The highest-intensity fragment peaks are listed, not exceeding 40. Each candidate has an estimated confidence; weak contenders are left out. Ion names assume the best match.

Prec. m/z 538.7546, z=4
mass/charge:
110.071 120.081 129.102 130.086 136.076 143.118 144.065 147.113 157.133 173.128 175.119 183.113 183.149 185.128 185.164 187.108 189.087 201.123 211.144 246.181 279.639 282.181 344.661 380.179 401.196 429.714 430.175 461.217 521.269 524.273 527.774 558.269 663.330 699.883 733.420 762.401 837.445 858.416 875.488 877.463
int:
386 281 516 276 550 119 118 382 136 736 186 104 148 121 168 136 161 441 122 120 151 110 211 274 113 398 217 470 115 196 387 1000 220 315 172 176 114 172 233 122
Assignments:
immonium H 110.071
y1-H2O 129.102
y1-NH3 130.086
y1 147.113
y5(2+) 279.639
b6(2+) 344.661
b7(2+) 380.179
b8(2+) 429.714
y4 461.217
b10-H2O(2+) 527.774
y5 558.269
b8 858.416
Peptide: HGLNHEAVITM[+15.9949]M[+15.9949]DLPPGC[+57.0215]K
Estimated probability: 90%
Competing matches: none found
PTMs: oxidation on M11, oxidation on M12 and carbamidomethylation on C18; Formula: C90H146N26O29S3; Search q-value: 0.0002; Measured neutral mass: 2150.989 Da; Order not shown by the fragments: H1-E6, I9-L14, P16-C18

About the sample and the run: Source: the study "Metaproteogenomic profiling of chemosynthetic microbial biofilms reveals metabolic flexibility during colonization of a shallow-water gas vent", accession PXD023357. Sample details: organism: microbial mat metagenome (Epsilon- and Gammaproteobacteria); material: filamentous microbial biofilm; setting: shallow-water marine gas vent, about 3 m depth; extract: total protein, Laemmli buffer and urea, in-gel trypsin digest; method: label-free nanoLC-MS/MS, C18, Q Exactive HF, data-dependent acquisition. Proteins were cut into peptides with trypsin.